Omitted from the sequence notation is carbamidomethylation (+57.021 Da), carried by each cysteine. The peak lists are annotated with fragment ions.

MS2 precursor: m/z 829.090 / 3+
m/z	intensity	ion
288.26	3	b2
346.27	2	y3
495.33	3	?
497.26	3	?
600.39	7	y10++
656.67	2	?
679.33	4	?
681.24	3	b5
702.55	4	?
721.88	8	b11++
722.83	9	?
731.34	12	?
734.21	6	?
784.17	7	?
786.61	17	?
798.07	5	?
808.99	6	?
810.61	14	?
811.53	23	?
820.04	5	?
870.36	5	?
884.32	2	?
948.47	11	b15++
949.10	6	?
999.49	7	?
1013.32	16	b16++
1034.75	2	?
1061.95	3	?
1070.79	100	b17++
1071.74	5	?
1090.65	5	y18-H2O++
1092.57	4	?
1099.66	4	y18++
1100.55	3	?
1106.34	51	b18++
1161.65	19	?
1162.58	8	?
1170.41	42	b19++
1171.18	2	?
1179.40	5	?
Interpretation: MRTYEVMYIVRPNIEEDAKK
ID confidence: near certain, 99%
Modifications: none
Monoisotopic mass: 2484.2505 Da
Matched intensity: 57%
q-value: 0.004
Protein: Small ribosomal subunit protein bS6 (rpsF, A6QE47)
Precursor neutral mass: 2484.248 Da
Order not fixed by the main ion series: M1-R2, T3-E5, V6-V10, P12-E15

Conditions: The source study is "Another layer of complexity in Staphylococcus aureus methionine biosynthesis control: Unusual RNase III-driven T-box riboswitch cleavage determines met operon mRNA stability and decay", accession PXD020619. The sample originates from Staphylococcus aureus subsp. aureus str. Newman. Sample details: strain: Newman; material: cells; medium: chemically defined medium without methionine; treatment: methionine addition after methionine deprivation; dose: 10 mM methionine. The peptides result from digestion with trypsin. Fragment m/z values are accurate only to about 0.5.